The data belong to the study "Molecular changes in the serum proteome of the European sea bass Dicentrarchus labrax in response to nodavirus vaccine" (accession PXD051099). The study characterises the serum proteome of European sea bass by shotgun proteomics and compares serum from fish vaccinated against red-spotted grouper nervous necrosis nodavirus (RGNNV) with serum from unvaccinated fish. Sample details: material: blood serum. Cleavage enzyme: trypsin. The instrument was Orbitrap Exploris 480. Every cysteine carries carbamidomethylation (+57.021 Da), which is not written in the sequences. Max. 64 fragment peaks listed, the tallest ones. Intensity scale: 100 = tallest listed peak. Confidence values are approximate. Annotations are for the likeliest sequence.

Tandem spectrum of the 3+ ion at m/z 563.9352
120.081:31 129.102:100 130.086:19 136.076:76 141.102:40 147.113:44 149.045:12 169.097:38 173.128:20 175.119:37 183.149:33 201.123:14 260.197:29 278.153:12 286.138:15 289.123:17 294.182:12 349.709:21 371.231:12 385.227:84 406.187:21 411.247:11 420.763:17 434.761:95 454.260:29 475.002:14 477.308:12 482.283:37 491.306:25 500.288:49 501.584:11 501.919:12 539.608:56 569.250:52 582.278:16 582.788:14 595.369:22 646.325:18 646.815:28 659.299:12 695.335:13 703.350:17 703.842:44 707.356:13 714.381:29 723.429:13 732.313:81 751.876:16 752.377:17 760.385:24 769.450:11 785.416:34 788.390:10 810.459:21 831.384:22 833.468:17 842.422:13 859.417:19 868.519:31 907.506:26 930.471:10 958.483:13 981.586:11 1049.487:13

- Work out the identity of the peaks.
  175.119 is y1 +R, 406.187 is y3 +CA, 569.250 is y4 +Y, 732.313 is y5 +Y, 831.384 is y6 +V, 201.123 is b2 +SL, 859.417 is b8, 958.483 is b9 +V, 173.128 is a2, 136.076 is Y immonium

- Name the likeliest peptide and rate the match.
  SLKQEDSAVYYCAR (confidence 0.99)

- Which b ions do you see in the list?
  b2, b8 and b9.

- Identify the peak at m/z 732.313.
  m/z 732.313, ion y5, the last 5 residues (YYCAR), charge 1+.